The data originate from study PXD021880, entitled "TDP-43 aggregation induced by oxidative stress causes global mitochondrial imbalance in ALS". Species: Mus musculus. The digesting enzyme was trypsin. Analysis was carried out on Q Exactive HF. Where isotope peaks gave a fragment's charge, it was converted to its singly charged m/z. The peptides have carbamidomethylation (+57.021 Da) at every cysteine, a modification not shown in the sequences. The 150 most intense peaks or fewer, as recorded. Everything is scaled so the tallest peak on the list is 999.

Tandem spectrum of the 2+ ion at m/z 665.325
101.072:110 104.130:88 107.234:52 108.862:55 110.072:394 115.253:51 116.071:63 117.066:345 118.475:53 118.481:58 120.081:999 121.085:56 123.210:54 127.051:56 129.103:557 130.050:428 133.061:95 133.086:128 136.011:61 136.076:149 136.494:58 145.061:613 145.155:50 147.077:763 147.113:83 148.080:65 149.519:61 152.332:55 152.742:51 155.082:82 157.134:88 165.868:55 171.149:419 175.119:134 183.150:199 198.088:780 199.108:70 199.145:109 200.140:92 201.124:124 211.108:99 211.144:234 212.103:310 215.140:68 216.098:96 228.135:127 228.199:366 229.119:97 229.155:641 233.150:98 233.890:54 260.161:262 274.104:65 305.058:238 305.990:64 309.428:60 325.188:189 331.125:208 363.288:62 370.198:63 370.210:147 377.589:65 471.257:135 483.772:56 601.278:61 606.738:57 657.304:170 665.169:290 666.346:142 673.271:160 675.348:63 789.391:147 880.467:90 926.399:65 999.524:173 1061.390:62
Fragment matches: y2 at 233.150, y3 at 370.210, y6 at 675.348, y7 at 789.391, y9 at 999.524, b2 at 145.061, b3 at 216.098, b4 at 331.125, y2-18 at 215.140, b2-18 at 127.051, b3-18 at 198.088, a2 at 117.066, internal SAD at 274.104, internal PLN at 325.188, imm. H at 110.072, imm. F at 120.081, imm. F isotope at 121.085
Possible sequences:
#1 GSADPLNSAFHLT, probability 99%
Modifications: none
Calculated monoisotopic mass: 1328.6361 Da
Share of listed intensity explained: 34%
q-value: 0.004
Neutral mass: 1328.635 Da
Cleavage: one end was not made by the enzyme
Order not fixed by the main ion series: G1-S2, P5-L6, S8-F10, L12-T13